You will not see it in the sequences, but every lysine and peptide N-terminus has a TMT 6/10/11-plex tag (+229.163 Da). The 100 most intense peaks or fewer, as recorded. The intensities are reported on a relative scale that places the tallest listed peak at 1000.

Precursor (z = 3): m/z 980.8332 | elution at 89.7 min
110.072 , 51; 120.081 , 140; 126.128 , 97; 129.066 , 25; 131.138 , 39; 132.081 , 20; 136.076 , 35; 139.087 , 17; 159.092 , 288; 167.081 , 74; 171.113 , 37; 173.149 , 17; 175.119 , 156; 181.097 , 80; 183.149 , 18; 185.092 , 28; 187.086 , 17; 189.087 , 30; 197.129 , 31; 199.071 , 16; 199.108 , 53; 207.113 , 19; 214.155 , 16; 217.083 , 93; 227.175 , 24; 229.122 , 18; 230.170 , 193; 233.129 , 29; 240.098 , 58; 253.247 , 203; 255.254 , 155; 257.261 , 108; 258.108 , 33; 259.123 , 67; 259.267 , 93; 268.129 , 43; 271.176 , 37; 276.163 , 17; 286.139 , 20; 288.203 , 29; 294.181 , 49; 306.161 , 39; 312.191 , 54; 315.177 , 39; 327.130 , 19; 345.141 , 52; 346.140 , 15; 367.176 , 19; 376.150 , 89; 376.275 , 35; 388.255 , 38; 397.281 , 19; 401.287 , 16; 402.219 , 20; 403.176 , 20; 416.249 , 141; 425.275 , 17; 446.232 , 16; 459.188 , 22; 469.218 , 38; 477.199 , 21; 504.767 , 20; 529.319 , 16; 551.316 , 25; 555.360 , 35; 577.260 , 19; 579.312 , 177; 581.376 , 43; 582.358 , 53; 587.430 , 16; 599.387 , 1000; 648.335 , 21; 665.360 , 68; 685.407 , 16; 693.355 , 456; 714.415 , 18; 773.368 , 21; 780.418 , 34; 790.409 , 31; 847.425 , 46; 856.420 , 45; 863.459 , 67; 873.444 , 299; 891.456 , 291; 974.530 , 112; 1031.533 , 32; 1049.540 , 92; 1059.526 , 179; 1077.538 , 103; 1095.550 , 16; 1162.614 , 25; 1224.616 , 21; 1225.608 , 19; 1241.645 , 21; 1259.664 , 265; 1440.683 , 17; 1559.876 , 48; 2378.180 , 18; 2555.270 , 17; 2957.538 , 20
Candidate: WYNPTWFSEQIPSTPYDPTILR 0.99
Formula: C137[13C]4H199N30[15N]O38
Calculated mass: 2939.4697 Da
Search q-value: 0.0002
Precursor neutral mass: 2939.478 Da
Peak assignments: 175.119 (y(1)), 288.203 (y(2)), 401.287 (y(3)), 599.387 (y(5)), 714.415 (y(6)), 974.530 (y(8)), 1162.614 (y(10)), 1259.664 (y(11)), 416.249 (b(1)), 579.312 (b(2)), 693.355 (b(3)), 790.409 (b(4)), 891.456 (b(5)), 1077.538 (b(6)), 1440.683 (b(9)), 271.176 (y(2)-NH3), 581.376 (y(5)-H2O), 582.358 (y(5)-NH3), 1241.645 (y(11)-H2O), 873.444 (b(5)-H2O), 1059.526 (b(6)-H2O), 388.255 (a(1)), 551.316 (a(2)), 665.360 (a(3)), 863.459 (a(5)), 1049.540 (a(6)), 167.081 (int. PS-H2O), 171.113 (int. PT-CO), 181.097 (int. PT-H2O), 185.092 (int. PS), 189.087 (int. ST), 199.071 (int. SE-H2O), 199.108 (int. PT), 217.083 (int. SE), 227.175 (int. IL), 240.098 (int. EQ-H2O), 258.108 (int. EQ), 268.129 (int. PST-H2O), 286.139 (int. PST), 294.181 (int. PTI-H2O), 312.191 (int. PTI), 327.130 (int. SEQ-H2O), 345.141 (int. SEQ), 376.150 (int. PYD), 425.275 (int. PTIL), 477.199 (int. TPYD), 120.081 (imm(F)), 136.076 (imm(Y)), 159.092 (imm(W)), 230.170 (whole tag), 126.128 (reporter), 131.138 (reporter), 346.140 (int. SEQ 13C)

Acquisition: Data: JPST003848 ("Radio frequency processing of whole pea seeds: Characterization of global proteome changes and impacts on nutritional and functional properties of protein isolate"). Biological source: Lathyrus oleraceus subsp. oleraceus. Recorded for this sample: material: seed protein isolate. Protease for the digest: trypsin. Analysis was carried out on Q Exactive.